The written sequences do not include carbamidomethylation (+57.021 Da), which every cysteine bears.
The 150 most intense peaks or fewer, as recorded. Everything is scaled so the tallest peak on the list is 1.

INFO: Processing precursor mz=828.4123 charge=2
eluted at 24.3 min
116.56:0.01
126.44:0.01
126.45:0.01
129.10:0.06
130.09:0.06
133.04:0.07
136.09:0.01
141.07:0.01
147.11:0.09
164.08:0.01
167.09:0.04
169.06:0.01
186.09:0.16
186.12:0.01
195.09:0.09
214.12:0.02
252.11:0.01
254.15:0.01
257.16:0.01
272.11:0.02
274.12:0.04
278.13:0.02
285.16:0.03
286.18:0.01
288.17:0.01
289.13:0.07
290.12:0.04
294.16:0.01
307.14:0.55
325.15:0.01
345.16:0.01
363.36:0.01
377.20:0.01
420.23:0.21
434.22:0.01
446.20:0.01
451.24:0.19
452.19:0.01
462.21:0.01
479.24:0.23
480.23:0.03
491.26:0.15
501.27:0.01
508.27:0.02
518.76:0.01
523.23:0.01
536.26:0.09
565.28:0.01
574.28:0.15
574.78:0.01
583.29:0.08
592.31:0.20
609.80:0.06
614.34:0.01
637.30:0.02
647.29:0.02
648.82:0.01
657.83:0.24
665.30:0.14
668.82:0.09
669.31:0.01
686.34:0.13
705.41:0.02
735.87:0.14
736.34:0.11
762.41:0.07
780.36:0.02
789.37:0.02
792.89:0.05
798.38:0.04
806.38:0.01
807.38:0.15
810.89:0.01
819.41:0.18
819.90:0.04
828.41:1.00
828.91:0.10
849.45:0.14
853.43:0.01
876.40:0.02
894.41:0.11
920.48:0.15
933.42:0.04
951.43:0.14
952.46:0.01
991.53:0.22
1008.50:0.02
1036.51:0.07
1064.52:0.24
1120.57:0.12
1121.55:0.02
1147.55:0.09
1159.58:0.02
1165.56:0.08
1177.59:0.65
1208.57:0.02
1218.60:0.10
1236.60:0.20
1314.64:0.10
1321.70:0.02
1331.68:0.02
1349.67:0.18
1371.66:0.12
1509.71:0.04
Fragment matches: 147.11 (y1) | 307.14 (y2) | 420.23 (y3) | 491.26 (y4) | 592.31 (y5) | 762.41 (y7) | 849.45 (y8) | 920.48 (y9) | 991.53 (y10) | 1120.57 (y11) | 1177.59 (y12) | 1314.64 (y13) | 657.83 (y13^2+) | 1371.66 (y14) | 686.34 (y14^2+) | 735.87 (y15^2+) | 792.89 (y16^2+) | 186.09 (b2) | 285.16 (b3) | 479.24 (b5) | 536.26 (b6) | 665.30 (b7) | 736.34 (b8) | 807.38 (b9) | 894.41 (b10) | 951.43 (b11) | 1064.52 (b12) | 1165.56 (b13) | 583.29 (b13^2+) | 1236.60 (b14) | 1349.67 (b15) | 1509.71 (b16) | 129.10 (y1-H2O) | 130.09 (y1-NH3) | 289.13 (y2-H2O) | 290.12 (y2-NH3) | 1159.58 (y12-H2O) | 648.82 (y13-H2O^2+) | 169.06 (b2-NH3) | 325.15 (b4-NH3) | 462.21 (b5-NH3) | 647.29 (b7-H2O) | 789.37 (b9-H2O) | 876.40 (b10-H2O) | 933.42 (b11-H2O) | 1147.55 (b13-H2O) | 574.28 (b13-H2O^2+) | 1218.60 (b14-H2O) | 609.80 (b14-H2O^2+) | 1331.68 (b15-H2O) | 257.16 (a3) | 451.24 (a5) | 508.27 (a6) | 1036.51 (a12) | 819.41 (parent-H2O^2+) | 828.41 (parent^2+) | 167.09 (int(GH-CO)) | 186.12 (int(NV-CO)) | 195.09 (int(GH)) | 214.12 (int(NV)) | 252.11 (int(GHG)) | 274.12 (int(LC)) | 286.18 (int(ITA)) | 294.16 (int(VGH)) | 345.16 (int(ALC)) | 446.20 (int(TALC)) | 133.04 (imm(C(cam))) | 574.78 (b13-H2O^2+ isotope) | 828.91 (parent^2+ isotope)
Candidates:
- ANVGHGEAASGITALCK | near certain, 99%
Modified residues: only the fixed ones
Bonds covered: 16 of 16

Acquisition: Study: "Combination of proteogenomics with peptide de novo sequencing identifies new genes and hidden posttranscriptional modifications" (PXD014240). The origin of the sample is Sordaria macrospora. Recorded for this sample: strain: R19027 (wild type); genotype: wild type; genome: PRJNA391581; material: mycelium; time: 7 days; medium: BMM liquid medium; method: trypsin digestion, pH 8. The peptides result from digestion with trypsin.